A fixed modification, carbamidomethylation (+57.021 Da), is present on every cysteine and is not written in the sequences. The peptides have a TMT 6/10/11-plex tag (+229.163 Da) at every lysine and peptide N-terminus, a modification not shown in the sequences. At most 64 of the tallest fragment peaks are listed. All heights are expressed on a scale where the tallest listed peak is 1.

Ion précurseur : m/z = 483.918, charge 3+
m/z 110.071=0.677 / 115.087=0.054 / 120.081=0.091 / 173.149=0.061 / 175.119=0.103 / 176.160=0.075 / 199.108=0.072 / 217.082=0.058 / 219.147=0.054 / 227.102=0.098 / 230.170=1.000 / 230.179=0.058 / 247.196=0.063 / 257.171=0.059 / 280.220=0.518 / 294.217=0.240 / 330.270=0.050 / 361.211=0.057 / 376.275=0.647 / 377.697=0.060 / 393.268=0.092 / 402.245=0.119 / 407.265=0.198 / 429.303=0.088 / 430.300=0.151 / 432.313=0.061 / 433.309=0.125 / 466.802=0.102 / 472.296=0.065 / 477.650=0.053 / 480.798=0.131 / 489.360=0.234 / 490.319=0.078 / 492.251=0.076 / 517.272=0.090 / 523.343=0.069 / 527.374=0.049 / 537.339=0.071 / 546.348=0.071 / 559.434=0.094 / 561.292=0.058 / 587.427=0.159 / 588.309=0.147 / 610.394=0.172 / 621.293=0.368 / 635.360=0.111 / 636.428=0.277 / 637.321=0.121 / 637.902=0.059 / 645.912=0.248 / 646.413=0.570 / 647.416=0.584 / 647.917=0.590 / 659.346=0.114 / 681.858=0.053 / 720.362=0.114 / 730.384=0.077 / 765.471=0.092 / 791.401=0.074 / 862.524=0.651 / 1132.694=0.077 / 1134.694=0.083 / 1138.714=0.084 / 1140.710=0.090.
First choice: MMEVAAADVQR (highly likely)
Modified residues: only the fixed ones; Molecular formula: C57[13C]4H105N16[15N]O19S2; Matched intensity: 21%; Cleavages seen: 9 of 10; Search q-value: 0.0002; Source protein: Cytosolic non-specific dipeptidase (Cndp2, Q9D1A2); Location: 44-54; Measured neutral mass: 1448.732 Da
Annotated peaks:
175.119	y1
402.245	y3
517.272	y4
588.309	y5
659.346	y6
730.384	y7
361.211	b1
492.251	b2
621.293	b3
720.362	b4
791.401	b5
230.170	cleaved tag

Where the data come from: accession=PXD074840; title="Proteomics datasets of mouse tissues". Species: Mus musculus. Sample details: strain: C57BL/6N; sex: male and female mixed in TMT set. Cleavage enzyme: trypsin. The mass spectrometer used was Orbitrap Exploris 240, with HCD as the fragmentation method.